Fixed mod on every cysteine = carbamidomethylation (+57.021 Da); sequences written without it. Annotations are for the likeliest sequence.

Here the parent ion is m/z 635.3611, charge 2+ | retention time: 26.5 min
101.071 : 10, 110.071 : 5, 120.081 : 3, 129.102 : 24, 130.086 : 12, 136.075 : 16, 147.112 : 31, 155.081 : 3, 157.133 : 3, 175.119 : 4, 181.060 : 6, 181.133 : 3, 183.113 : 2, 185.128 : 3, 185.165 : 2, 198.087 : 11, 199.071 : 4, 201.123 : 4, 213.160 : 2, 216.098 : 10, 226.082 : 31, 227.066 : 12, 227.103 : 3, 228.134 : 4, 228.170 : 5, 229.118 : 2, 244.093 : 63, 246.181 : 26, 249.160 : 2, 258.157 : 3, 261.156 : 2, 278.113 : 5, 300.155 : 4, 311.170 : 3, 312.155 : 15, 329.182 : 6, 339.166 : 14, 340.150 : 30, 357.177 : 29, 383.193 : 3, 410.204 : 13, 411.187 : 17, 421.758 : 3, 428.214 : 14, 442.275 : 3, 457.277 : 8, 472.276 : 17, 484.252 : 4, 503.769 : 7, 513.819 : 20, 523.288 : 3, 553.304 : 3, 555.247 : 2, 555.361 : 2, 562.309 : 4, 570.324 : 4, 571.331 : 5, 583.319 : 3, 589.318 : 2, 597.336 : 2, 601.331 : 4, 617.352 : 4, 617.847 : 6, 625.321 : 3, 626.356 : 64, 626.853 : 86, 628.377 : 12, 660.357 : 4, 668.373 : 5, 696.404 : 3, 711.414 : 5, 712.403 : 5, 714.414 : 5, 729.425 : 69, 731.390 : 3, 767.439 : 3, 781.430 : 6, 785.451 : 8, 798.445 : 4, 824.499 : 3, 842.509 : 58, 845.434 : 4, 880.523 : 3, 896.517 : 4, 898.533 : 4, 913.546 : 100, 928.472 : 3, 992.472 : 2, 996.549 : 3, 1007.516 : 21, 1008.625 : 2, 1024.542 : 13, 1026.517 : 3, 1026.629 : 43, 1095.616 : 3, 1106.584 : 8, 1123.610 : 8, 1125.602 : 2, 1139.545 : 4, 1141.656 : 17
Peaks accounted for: {"y1 +K": 147.112, "y2 +V": 246.181, "y4 +PE": 472.276, "y5 +R": 628.377, "y6 +T": 729.425, "y7 +I": 842.509, "y7^2": 421.758, "y8 +A": 913.546, "y8^2": 457.277, "y9 +I": 1026.629, "y9^2": 513.819, "y10 +D": 1141.656, "y10^2": 571.331, "b2 +QD": 244.093, "b3 +I": 357.177, "b4 +A": 428.214, "b7 +ITR": 798.445, "b9 +PE": 1024.542, "b10 +V": 1123.610, "b10^2": 562.309, "y1-18": 129.102, "y1-17": 130.086, "y2-18": 228.170, "y6-18": 711.414, "y6-17": 712.403, "y7-18": 824.499, "y8-17": 896.517, "y9-18": 1008.625, "b2-18": 226.082, "b2-17": 227.066, "b3-18": 339.166, "b3-17": 340.150, "b4-18": 410.204, "b4-17": 411.187, "b5-18": 523.288, "b6-17": 625.321, "b9-17": 1007.516, "b9-18^2": 503.769, "b10-17": 1106.584, "b10-18^2": 553.304, "a1": 101.071, "a2": 216.098, "a3": 329.182, "a9": 996.549, "a10": 1095.616, "parent-18^2": 626.356, "parent-17^2": 626.853, "int IA-28": 157.133, "int IA": 185.128, "int DI-28": 201.123, "int PE": 227.103, "int DI": 229.118, "int TR": 258.157, "int DIA": 300.155, "int AITR": 442.275, "int TRPE": 484.252}
Best match: QDIAITRPEVK
Confidence in the match: high
Also possible: none
PTMs: none | Formula: C55H96N16O18 | Explained intensity: 84% | Neutral mass: 1268.708 Da
Probably co-isolated: YNM(+15.99)NAAEEALK/2 at m/z 635.29, with b2 278.113, y5 589.318, y6 660.357, y7 731.390, y8 845.434, y9 992.472

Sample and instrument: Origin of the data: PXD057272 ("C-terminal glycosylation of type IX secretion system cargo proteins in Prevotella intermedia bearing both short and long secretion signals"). The sample material stems from Prevotella intermedia ATCC 25611 = DSM 20706. Recorded for this sample: strain: ATCC 25611; medium: brain-heart infusion and tryptic soy broth with hemin, vitamin K and cysteine; time: 24 h growth. Proteins were proteolysed with trypsin. Measurements were performed with Orbitrap Fusion Lumos as the instrument.